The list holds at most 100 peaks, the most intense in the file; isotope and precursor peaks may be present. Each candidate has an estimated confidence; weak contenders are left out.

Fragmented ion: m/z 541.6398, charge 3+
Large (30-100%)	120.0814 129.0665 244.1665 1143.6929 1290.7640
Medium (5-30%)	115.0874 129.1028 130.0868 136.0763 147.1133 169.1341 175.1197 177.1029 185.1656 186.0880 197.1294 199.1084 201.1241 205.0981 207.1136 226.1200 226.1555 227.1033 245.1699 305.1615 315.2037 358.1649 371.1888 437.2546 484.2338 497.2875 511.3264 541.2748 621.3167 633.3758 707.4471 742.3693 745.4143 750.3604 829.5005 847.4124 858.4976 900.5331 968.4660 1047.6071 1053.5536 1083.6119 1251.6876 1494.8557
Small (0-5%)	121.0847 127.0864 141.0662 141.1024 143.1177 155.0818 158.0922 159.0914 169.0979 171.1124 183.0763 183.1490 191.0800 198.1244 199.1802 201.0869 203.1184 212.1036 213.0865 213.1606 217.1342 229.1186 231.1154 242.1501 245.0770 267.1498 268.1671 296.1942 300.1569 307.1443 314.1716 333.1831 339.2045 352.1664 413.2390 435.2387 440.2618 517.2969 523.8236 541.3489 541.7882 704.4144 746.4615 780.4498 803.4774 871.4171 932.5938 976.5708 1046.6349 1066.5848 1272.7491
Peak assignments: y1 +K 147.11, y2 +P 244.17, y3 +A 315.20, y5 +PV 511.33, y7 +PV 707.45, y9 +PK 932.59, y11 +GG 1046.63, y11 2+ 523.82, y12 +P 1143.69, y13 +F 1290.76, y15 +GF 1494.86, b2 +GA 129.07, b3 +G 186.09, y1-H2O 129.10, y1-NH3 130.09, y2-H2O 226.16, a3 158.09, PG-CO internal 127.09, AP-CO internal 141.10, VA-CO internal 143.12, PG internal 155.08, AP internal 169.10, PV-CO internal 169.13, VA internal 171.11, GF-CO internal 177.10, PV internal 197.13, GF internal 205.10, PGG internal 212.10, PVA internal 268.17, GFF internal 352.17, PGGPK internal 437.25, immonium F 120.08, immonium F 13C 121.08, y2 13C 245.17
Sequence: GAGFFPGGPKPVPVAPK
Est. probability: 0.99
Modified residues: none; Formula: C79H119N19O18; Calculated monoisotopic mass: 1621.8980 Da; Precursor mass error: -0.3 ppm; Intensity explained: 54%; Cleavages seen: 11 of 16; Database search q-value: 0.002; Protein match: Linear gramicidin synthase subunit B (lgrB1, A0ABY3YSQ8); Location: 514-530

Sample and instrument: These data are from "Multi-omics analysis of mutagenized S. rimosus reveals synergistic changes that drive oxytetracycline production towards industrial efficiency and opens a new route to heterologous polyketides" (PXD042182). The sample under study is from Streptomyces rimosus subsp. rimosus. Conditions of this sample: material: cells. Proteolysis: trypsin. The peptides were measured on Q Exactive HF. Note that fragments of known charge are reported as if singly charged.